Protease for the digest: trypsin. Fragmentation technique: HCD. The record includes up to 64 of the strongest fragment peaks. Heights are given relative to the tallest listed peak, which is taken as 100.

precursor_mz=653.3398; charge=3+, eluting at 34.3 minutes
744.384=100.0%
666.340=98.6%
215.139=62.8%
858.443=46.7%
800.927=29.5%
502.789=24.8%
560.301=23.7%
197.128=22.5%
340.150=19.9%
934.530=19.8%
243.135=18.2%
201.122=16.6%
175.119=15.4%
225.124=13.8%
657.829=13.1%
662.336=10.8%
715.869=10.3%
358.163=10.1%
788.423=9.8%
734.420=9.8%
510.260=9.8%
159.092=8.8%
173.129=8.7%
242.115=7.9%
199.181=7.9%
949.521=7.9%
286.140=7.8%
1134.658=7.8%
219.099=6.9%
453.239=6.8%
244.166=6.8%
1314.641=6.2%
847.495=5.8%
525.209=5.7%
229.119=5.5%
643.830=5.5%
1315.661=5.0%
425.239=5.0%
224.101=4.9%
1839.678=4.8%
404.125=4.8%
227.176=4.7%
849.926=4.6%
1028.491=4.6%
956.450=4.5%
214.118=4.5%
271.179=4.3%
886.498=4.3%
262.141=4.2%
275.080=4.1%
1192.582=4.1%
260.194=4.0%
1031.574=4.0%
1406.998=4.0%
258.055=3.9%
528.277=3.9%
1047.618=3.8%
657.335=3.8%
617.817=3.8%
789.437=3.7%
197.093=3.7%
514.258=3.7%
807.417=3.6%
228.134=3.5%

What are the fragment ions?
y1 175.119, int(VP) 197.128, int(IL-CO) 199.181, int(ID-CO) 201.122, a2 215.139, b2-H2O 225.124, int(IL) 227.176, int(ID) 229.119, b2 243.135, y2-NH3 271.179, int(DIG) 286.140, b3-H2O 340.150, b3 358.163, b4-H2O 453.239, y8²⁺ 502.789, b5-H2O 510.260, b5 528.277, y9²⁺ 560.301, y10²⁺ 617.817, y11-H2O²⁺ 657.335, y11-NH3²⁺ 657.829, y11²⁺ 666.340, y12²⁺ 715.869, y13²⁺ 744.384, y14²⁺ 800.927, y15-NH3²⁺ 849.926, y15²⁺ 858.443, y11-NH3 1314.641

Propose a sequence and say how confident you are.
EIDIGVPDDNGRFEILR
Confidence in the match: 0.99

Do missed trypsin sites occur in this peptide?
1 skipped, after R12.

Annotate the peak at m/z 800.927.
Peak at m/z 800.927, assigned y14²⁺: the last 14 residues (IGVPDDNGRFEILR), charge 2+.